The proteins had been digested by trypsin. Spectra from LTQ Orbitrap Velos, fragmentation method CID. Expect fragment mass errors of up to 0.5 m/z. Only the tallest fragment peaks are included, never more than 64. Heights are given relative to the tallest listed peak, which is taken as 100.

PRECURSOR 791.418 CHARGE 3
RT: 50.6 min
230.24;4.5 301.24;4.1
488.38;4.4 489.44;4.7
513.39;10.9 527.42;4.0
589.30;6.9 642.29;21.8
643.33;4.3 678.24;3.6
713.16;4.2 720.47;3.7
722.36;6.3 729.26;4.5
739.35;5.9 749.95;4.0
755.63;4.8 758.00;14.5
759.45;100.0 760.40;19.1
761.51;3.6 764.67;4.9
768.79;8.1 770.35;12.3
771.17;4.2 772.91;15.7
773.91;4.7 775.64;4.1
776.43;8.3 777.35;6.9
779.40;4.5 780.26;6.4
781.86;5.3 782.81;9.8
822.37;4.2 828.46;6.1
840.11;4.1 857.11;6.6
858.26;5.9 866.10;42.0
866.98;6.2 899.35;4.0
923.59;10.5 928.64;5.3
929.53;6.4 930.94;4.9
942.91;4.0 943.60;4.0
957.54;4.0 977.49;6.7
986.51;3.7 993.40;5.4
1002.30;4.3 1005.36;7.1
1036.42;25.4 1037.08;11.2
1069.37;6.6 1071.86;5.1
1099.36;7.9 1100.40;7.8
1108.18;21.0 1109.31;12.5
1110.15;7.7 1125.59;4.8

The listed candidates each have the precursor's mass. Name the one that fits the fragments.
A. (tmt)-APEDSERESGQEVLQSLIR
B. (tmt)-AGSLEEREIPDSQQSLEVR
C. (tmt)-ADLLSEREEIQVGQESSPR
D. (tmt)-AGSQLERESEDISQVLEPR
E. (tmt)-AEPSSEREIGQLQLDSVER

(tmt)-APEDSERESGQEVLQSLIR (A). Count of matched b and y ions: 17 for A, 5 for B, 12 for C, 9 for D and 7 for E.

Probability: 99%
Ions assigned: 488.38 y4, 828.46 y7, 957.54 y8, 758.00 y13^2, 866.10 y15^2, 923.59 y16^2, 1036.42 y18^2, 301.24 b1, 527.42 b3, 642.29 b4, 772.91 b12^2, 643.33 b4+i